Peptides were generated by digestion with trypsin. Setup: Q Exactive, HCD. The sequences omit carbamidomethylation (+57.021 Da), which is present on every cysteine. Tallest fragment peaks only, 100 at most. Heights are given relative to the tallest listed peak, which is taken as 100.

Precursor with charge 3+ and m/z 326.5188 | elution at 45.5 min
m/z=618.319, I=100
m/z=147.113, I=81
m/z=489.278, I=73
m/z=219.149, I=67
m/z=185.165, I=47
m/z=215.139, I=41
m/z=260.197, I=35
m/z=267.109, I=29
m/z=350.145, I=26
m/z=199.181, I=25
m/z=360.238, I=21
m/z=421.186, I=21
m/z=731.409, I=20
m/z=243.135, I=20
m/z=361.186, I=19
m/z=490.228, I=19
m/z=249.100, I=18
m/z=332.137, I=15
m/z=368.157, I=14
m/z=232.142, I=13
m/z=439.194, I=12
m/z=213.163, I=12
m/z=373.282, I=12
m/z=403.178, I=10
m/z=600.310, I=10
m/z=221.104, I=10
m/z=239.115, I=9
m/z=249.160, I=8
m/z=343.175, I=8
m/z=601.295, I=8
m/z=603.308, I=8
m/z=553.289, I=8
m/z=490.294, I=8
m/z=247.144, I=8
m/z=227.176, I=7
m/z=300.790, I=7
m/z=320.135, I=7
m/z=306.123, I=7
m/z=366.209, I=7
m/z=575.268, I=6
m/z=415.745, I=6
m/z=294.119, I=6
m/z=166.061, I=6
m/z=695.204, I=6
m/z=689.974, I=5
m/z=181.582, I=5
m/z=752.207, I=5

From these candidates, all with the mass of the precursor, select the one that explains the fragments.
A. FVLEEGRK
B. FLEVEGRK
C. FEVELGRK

A
Matches (b and y ions) = 8 for A, 5 for B and 4 for C.

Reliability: 0.99
Explained peaks: 147.113 y1; 185.165 int. VL-CO; 213.163 int. VL; 215.139 int. LE-CO; 219.149 a2; 243.135 int. LE; 247.144 b2; 343.175 int. EGR; 360.238 y3; 366.209 y6(2+); 415.745 y7(2+); 489.278 b4; 600.310 b5-H2O; 601.295 y5-NH3; 618.319 b5; 731.409 y6